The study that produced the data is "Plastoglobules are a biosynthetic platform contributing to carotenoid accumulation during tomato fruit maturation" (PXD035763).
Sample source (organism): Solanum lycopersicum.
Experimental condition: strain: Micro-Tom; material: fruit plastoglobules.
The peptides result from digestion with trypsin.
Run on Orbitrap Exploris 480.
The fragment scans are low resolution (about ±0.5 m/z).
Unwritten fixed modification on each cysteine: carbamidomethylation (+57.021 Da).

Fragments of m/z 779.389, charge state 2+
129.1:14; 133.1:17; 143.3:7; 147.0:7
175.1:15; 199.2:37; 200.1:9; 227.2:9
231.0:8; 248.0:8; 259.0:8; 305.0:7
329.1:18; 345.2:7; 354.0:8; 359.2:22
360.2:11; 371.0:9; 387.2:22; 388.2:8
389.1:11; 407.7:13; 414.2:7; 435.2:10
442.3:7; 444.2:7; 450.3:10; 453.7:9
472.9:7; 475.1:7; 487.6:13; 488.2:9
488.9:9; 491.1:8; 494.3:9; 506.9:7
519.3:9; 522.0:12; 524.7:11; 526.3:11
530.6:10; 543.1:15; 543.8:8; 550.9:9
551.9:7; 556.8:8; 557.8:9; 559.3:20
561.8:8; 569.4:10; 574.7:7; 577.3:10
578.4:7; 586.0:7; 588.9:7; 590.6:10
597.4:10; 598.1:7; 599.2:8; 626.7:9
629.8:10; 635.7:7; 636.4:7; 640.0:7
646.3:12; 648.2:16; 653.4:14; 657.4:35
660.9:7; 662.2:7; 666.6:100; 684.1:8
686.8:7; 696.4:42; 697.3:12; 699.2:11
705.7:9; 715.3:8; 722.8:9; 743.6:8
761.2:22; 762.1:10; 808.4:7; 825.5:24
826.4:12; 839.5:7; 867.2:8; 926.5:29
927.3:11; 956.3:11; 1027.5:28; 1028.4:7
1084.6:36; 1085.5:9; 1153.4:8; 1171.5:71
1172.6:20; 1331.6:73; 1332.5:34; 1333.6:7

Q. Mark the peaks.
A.
666.6	y12++
1331.6	y12
1171.5	y11
696.4	y6
199.2	a2
1084.6	y10
657.4	y12-H2O++
1332.5	y12 M+1
926.5	y8
1027.5	y9
825.5	y7
387.2	b3
359.2	y3 or a3
1172.6	y11 M+1
559.3	y5
175.1	y1
826.4	y7 M+1
697.3	y6 M+1
927.3	y8 M+1
1085.5	y10 M+1
488.2	y4
227.2	b2
722.8	y13++
715.3	b7-H2O
388.2	b3 M+1
808.4	y7-NH3
1028.4	y9 M+1

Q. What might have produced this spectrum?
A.
1. LICSGTTEHAEAIR, 99%

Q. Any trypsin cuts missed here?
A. The peptide contains none.

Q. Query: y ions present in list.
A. y1, y4, y5, y6, y7, y8, y9, y10, y11, y12 and y13.